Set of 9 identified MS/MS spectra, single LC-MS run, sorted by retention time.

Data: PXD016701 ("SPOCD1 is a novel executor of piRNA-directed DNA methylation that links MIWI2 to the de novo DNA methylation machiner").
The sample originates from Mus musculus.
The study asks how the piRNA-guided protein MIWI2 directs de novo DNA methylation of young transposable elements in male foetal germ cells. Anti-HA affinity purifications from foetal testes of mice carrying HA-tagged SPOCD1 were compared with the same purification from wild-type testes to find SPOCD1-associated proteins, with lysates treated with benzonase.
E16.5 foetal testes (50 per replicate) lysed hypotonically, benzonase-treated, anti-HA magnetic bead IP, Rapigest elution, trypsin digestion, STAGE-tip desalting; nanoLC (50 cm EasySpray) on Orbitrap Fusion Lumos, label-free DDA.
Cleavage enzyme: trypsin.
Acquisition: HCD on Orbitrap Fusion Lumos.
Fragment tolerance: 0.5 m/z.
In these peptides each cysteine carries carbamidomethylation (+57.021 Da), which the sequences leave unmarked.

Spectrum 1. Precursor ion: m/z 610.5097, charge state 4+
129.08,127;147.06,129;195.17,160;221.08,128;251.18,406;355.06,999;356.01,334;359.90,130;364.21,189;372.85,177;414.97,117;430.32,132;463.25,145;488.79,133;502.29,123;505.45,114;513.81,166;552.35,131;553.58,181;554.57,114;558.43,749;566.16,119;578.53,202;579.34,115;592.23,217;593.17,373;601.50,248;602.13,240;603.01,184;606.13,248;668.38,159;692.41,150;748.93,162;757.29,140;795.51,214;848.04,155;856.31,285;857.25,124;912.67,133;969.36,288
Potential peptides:
1) GHVAHLEDDEGDDDDSKHSTMK with an M+1 precursor [0.90]
Bond coverage: 7 of 21
Order not fixed by the main ion series: G1-H2, V3-H5, D9-E10, G11-M21
Ion assignments:
y17++	969.36
precursor-H2O++++	606.13
b7++	372.85
y20+++	748.93
b2	195.17
y12++	668.38
y15++	848.04
y16++	912.67
b8++	430.32
b10++	552.35
y1	147.06
y1-H2O	129.08
b5	502.29

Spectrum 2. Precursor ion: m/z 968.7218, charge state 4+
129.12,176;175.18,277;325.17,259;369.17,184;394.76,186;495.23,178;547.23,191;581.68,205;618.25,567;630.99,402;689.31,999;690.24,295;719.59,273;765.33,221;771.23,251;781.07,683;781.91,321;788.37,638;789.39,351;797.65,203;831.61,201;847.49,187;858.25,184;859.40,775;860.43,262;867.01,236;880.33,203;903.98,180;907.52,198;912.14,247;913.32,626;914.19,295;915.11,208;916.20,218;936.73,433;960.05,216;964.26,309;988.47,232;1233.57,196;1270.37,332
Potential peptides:
1) GASCSGEEEGARLPEGKPVQVATPMVASSEAVAAEKDR with an M+1 precursor [0.99]
Bond coverage: 15 of 37
Order not fixed by the main ion series: G1-A2, S3-E7, E8-K17, P18-V21, T23-M25, E35-D37
Ion assignments:
y6	689.31
y8	859.40
y23+++ or y15++	781.07
y7	788.37
y5	618.25
y7 iso1	789.39
b25++	1270.37
y6 iso1	690.24
y1	175.18
y21+++	719.59
y8 iso1	860.43
b7++	325.17
b23+++ or y7-NH3	771.23
y17++	867.01
y9	988.47
y11++	581.68
b26+++	880.33
y16++	831.61
y12	1233.57
y4	547.23
y7++	394.76
b17++	858.25
b27+++	903.98
y9++	495.23
b2	129.12

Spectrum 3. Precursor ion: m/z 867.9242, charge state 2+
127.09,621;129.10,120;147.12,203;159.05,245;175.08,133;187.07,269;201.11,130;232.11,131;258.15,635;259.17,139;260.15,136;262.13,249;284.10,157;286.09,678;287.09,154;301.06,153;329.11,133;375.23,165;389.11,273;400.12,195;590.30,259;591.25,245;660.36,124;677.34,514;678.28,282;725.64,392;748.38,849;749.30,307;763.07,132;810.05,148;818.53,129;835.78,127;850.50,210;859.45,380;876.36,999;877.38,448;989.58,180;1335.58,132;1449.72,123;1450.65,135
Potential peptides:
1) VWNN[Deamidated]GSSLQASSQLSR [0.95]
Bond coverage: 11 of 15
Order not fixed by the main ion series: N4-S7, S12-Q13
Ion assignments:
y8	876.36
y7	748.38
b2	286.09
a2	258.15
y6	677.34
y8 iso1	877.38
y14++	725.64
y7 iso1	749.30
y6 iso1	678.28
y5	590.30
y2	262.13
imm W	159.05
b3	400.12
y9	989.58
y3	375.23
y14 iso1	1450.65
y1	175.08
y13	1335.58
y15++	818.53
y6-NH3	660.36
y14	1449.72

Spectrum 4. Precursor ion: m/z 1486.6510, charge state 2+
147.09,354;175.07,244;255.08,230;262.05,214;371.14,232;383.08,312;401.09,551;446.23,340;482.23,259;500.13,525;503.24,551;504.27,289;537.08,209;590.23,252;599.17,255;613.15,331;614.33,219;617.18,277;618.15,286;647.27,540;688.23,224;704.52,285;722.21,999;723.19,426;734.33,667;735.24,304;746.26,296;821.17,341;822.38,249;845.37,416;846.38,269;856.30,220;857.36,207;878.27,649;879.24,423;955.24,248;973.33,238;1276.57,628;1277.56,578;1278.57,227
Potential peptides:
1) VSVDSELDQPSTSM[Oxidation]SDPGPFGSSGSGPSSR with an M+2 precursor [0.95]
Bond coverage: 14 of 29
Order not fixed by the main ion series: V1-D4, S5-E6, L7-D8, P10-D16, P17-F20, P27-S28
Ion assignments:
y8	734.33
y10	878.27
y14	1276.57
y14 iso1	1277.56
b4	401.09
y5	503.24
y7	647.27
y10 iso1	879.24
b8	845.37
y9	821.17
y4	446.23
b4-H2O	383.08
y8 iso1	735.24
b6	617.18
b8 iso1	846.38
b6-H2O	599.17
y6	590.23
y1	175.07
b9	973.33
y2	262.05

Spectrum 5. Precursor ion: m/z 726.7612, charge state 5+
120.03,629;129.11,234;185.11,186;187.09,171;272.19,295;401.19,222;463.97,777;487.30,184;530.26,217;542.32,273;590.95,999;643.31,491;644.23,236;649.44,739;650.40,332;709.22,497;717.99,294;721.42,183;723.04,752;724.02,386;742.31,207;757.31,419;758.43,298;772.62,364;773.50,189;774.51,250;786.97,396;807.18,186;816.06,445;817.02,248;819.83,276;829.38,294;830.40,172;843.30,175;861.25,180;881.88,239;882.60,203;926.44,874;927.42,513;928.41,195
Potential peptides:
1) KSATVKPGTVGAAEFVSPCETGDNIGEPSVLEEPR with an M+1 precursor [0.85]
Bond coverage: 11 of 34
Order not fixed by the main ion series: K1-V5, K6-E14, F15-V16, P18-E27, P34-R35
Ion assignments:
y8	926.44
y8++	463.97
b14++	649.44
imm F	120.03
y8 iso1	927.42
y5	643.31
b17++	816.06
b16++	772.62
y2	272.19
y7	829.38
y5 iso1	644.23
y3	401.19
y4	530.26
y6	742.31
b17-H2O++ or y15++	807.18
b5	487.30
y7 iso1	830.40

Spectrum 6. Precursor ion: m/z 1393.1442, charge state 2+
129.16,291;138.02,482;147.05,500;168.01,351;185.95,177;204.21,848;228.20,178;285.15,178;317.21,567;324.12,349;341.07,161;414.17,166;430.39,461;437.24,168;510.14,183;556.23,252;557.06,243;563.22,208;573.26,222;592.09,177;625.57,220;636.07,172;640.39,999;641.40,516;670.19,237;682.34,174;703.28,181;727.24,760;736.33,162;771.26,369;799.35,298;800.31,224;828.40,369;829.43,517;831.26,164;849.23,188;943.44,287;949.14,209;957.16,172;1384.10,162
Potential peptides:
1) GTGSQCPTSQSESNSFWDTSPLLLGK with an M+1 precursor [0.90]
Bond coverage: 8 of 25
Order not fixed by the main ion series: G1-W17, P21-L22
Ion assignments:
y6	640.39
y2	204.21
y7	727.24
y3	317.21
y6 iso1	641.40
y1	147.05
y4	430.39
b8-H2O	771.26
y8	828.40
y1-H2O	129.16
y9	943.44
b7-H2O	670.19
b6-H2O	573.26
a6	563.22
b4-H2O	285.15
y2-H2O	185.95
b5-NH3	414.17

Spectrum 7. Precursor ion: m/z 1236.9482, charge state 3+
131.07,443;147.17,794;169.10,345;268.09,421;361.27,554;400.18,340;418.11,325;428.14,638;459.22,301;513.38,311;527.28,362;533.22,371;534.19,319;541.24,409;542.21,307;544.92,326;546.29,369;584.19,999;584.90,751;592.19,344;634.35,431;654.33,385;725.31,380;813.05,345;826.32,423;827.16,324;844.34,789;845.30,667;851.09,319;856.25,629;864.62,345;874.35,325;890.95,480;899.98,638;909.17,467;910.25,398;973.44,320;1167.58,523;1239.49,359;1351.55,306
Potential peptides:
1) SKVETPTTPSSPSTPTFAPAVCLLAPCYLTGDSVR with an M+1 precursor [0.90]
Bond coverage: 8 of 34
Order not fixed by the main ion series: S1-T8, P9-A18, P19-V21, C22-L23, L24-A25, P26-L29, G31-D32, S33-R35
Ion assignments:
b8	844.34
y3	361.27
y10	1167.58
b18++	909.17
y6	634.35
y5	533.22
b5-H2O	527.28
y14++	813.05
y12	1351.55

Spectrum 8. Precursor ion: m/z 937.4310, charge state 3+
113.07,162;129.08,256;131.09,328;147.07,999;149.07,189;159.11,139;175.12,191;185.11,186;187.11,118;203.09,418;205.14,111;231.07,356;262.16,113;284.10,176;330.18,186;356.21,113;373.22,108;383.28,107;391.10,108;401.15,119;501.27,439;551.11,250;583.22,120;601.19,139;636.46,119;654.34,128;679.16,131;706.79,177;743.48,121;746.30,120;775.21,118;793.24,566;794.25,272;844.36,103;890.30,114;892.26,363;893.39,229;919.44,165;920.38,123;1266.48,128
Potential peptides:
1) TEVAEASSDPWVTGITCLVNQCESR with an M+1 precursor [0.99]
Bond coverage: 13 of 24
Order not fixed by the main ion series: T1-E2, E5-A6, S7-D9, P10-I15, T16-L18
Ion assignments:
y6	793.24
a2	203.09
y7	892.26
b2	231.07
y6 iso1	794.25
y4	551.11
y7 iso1	893.39
y1	175.12
b3	330.18
b14-H2O++	706.79
imm W	159.11
b6	601.19
y5	679.16
y10	1266.48
b6-H2O or y9++	583.22
b4	401.15
b8 or y6-H2O	775.21
b9	890.30
y2	262.16
y3	391.10

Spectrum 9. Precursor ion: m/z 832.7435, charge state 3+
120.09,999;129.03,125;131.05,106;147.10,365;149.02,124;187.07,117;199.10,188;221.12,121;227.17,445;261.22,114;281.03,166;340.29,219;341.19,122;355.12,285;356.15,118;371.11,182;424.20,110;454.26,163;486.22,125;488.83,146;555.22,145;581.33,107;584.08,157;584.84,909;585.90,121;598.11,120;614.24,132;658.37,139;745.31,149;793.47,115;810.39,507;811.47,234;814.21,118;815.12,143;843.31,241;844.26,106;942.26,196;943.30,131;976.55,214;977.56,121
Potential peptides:
1) ILLLQNDPCLFPEVCQMYNK with an M+1 precursor [0.99]
Bond coverage: 12 of 19
Order not fixed by the main ion series: L4-Q5, N6-D7, P8-L10, P12-E13, C15-Q16
Ion assignments:
imm F	120.09
y9++	584.84
b7	810.39
b2	227.17
y1	147.10
y6	843.31
b7 iso1	811.47
b3	340.29
y7	942.26
a2	199.10
y4	555.22
y10++	658.37
y7 iso1	943.30
y1-H2O	129.03
b7-NH3	793.47
y2	261.22
y3	424.20
b5	581.33
y6 iso1	844.26
y2++	131.05